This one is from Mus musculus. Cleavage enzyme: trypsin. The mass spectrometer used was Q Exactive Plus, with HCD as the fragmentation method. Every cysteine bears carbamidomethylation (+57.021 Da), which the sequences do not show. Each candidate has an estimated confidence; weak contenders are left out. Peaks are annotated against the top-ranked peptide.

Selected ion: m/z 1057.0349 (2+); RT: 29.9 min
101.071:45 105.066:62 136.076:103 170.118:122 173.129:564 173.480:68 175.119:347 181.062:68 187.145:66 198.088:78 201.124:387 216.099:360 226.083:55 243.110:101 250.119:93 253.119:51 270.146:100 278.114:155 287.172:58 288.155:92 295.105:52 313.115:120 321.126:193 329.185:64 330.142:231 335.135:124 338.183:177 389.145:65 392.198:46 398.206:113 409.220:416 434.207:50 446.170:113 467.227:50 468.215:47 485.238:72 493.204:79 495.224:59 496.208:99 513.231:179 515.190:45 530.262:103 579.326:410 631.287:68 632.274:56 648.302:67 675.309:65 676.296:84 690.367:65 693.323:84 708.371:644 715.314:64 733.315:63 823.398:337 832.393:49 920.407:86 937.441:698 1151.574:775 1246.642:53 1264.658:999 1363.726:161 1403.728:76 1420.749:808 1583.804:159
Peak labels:
* 1264.658 = y10
* 1420.749 = y12
* 1151.574 = y9
* 937.441 = y8
* 708.371 = y6
* 173.129 = a2
* 409.220 = y3
* 579.326 = y5
* 201.124 = b2
* 216.099 = internal SQ
* 175.119 = y1
* 823.398 = y7
* 330.142 = internal SQN
* 513.231 = b5-NH3
* 338.183 = y2
* 1363.726 = y11
* 1583.804 = y13
* 278.114 = internal NY
* 335.135 = internal NYG
* 398.206 = b4-H2O
* 530.262 = b5
* 136.076 = Imm-Y
* 243.110 = internal QN
* 270.146 = b3-H2O
* 250.119 = internal NY-CO
* 288.155 = b3
* 920.407 = y8-NH3
* 676.296 = b6-NH3
* 693.323 = b6
* 493.204 = internal SQNY
* 198.088 = internal SQ-H2O
* 1403.728 = y12-NH3
* 675.309 = b6-H2O
* 329.185 = internal K[+86.0368]N
* 733.315 = b7-NH3
* 1246.642 = y10-H2O
* 434.207 = internal NYGV
* 832.393 = b8-NH3
* 392.198 = y3-NH3
* 101.071 = Imm-Q
Sequences that fit:
  SLSQNYGVLK[+86.0368]NDEGIAYR | 90%
Calculated mass: 2112.0487 Da
Share of listed intensity explained: 84%
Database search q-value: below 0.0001
Species: Mus musculus
Observed mass: 2112.055 Da
Residues whose order the peaks leave open: S1-L2, Q4-N5, G14-I15